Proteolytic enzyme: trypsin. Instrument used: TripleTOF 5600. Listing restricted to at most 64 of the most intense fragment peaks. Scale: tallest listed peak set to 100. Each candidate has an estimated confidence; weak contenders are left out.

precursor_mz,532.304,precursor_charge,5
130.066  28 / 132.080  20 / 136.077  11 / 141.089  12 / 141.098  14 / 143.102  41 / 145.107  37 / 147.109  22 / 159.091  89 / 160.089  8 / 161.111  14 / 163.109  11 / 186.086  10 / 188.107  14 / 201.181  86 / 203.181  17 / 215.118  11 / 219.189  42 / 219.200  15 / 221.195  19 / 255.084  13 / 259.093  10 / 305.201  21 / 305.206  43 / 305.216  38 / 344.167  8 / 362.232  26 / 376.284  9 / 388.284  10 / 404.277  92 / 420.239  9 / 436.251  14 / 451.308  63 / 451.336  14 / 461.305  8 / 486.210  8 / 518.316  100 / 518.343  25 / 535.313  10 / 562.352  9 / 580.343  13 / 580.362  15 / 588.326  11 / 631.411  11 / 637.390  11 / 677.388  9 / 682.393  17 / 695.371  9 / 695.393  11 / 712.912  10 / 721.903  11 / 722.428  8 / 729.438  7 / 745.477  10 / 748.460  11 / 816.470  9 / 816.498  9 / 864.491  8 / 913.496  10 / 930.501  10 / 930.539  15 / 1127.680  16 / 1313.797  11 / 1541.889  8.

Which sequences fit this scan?
(itraq8)-VNINANWVESVK(itraq8)DEK(itraq8)
Estimated probability: 0.99

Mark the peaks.
- 159.091: W immonium
- 305.216: intact tag
- 376.284: a1
- 404.277: b1
- 486.210: NANW internal
- 518.316: b2
- 562.352: y2-18
- 580.362: y2
- 631.411: b3
- 677.388: y3-18
- 695.393: y3
- 712.912: y7-18^2
- 816.498: b5
- 864.491: y9^2
- 913.496: b6-17
- 930.539: b6
- 1127.680: y4
- 1313.797: y6
- 1541.889: y8

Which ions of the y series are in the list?
y2, y3, y4, y6, y8 and y9.

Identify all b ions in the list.
b1, b2, b3, b5 and b6.

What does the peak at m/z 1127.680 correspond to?
Peak m/z 1127.680 -> y4: the last 4 residues (KDEK), charge 1+.

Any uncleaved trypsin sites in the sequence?
Missed cleavages: 1; C-terminal to K12.